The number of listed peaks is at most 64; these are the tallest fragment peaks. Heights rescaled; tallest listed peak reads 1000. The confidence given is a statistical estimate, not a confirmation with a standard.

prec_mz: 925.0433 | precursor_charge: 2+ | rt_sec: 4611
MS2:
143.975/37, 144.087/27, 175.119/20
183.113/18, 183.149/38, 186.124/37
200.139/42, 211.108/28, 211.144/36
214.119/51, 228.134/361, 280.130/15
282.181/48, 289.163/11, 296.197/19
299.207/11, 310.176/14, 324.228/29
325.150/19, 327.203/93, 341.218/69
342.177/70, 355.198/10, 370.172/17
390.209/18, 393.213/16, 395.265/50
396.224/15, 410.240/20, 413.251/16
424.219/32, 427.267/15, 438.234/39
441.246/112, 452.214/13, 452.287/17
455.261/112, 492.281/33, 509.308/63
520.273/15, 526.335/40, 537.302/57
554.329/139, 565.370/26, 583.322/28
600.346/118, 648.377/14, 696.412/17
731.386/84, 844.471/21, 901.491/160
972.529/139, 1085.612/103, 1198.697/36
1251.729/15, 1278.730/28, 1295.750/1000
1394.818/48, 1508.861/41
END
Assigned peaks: y12 1295.750; b2 228.134; y8 901.491; y9 972.529; b5 554.329; y5 600.346; b4 455.261; internal NINV 441.246; y10 1085.612; internal INV 327.203; y6 731.386; internal NIN 342.177; b3 341.218; b5-NH3 537.302; internal NV 214.119; internal PILA 395.265; y13 1394.818; a2 200.139; y14 1508.861; a5 526.335; b4-NH3 438.234; internal PI-CO 183.149; internal NV-CO 186.124; internal PI 211.144; y11 1198.697; internal PIL 324.228; b2-NH3 211.108; y12-NH3 1278.730; y5-NH3 583.322; internal PILAGI 565.370; y7 844.471; y1 175.119; y3 390.209; internal PILAG 452.287; a4 427.267; y12^2 648.377; y2 289.163
ID: LNINVPILAGIMPITNR - very strong, 99%
Modifications: none
Precursor mass error: +3.5 ppm
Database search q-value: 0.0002
Precursor neutral mass: 1848.072 Da
Stretches of unproven order: L1-N2, P13-I14

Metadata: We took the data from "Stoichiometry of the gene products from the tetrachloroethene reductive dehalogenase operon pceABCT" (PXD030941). Derived from Dehalobacter restrictus. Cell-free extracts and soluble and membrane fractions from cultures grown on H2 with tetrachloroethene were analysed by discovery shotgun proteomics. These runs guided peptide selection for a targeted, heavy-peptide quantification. The enzyme used for digestion was trypsin. Setup: Orbitrap Exploris 480, HCD.